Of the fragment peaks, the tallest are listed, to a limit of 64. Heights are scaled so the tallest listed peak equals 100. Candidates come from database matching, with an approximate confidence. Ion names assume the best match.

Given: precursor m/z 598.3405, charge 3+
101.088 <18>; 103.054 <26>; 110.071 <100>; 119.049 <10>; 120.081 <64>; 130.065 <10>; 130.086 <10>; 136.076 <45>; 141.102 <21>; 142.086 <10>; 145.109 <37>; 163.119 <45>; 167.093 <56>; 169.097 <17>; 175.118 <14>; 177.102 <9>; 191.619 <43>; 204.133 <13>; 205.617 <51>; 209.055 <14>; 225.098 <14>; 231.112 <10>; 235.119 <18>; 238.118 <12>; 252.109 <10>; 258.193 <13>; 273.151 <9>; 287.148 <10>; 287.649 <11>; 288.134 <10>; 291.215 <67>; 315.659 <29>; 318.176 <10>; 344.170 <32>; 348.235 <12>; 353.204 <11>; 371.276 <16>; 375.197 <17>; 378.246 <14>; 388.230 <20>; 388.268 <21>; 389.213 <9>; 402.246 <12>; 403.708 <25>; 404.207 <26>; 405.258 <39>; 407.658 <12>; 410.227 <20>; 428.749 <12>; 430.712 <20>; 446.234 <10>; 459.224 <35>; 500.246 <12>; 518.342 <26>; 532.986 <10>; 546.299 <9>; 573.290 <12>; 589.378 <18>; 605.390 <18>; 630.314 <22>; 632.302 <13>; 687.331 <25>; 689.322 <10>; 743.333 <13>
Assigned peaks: 291.215 (y1); 405.258 (y2); 518.342 (y3); 589.378 (y4); 258.193 (b1); 371.276 (b2); 605.390 (b4); 428.749 (b6++); 388.230 (y2-NH3); 110.071 (H immonium); 136.076 (Y immonium); 145.109 (tag ion)
Sequences that fit:
#1 (itraq4)-IIPHHNYNAAINK(itraq4) (prob. 99%)
Elemental formula: C76[13C]6H129N23[15N]2O20; Calculated mass: 1791.9988 Da; Cleavages seen: 8 of 12; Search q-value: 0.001; Source protein: Coagulation factor IX (F9, P00740); Location: 299-311; Measured neutral mass: 1792.000 Da; Order taken from the database: P3-H4, H5-N6, Y7-A9

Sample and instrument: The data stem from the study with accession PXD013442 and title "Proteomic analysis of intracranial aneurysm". Organism: Homo sapiens. Recorded for this sample: material: brain vessel tissue; groups in itraq mix: control and three intracranial aneurysm subgroups (pooled). Digestion of the proteins employed trypsin. Fragment spectra were generated by HCD and measured on LTQ Orbitrap.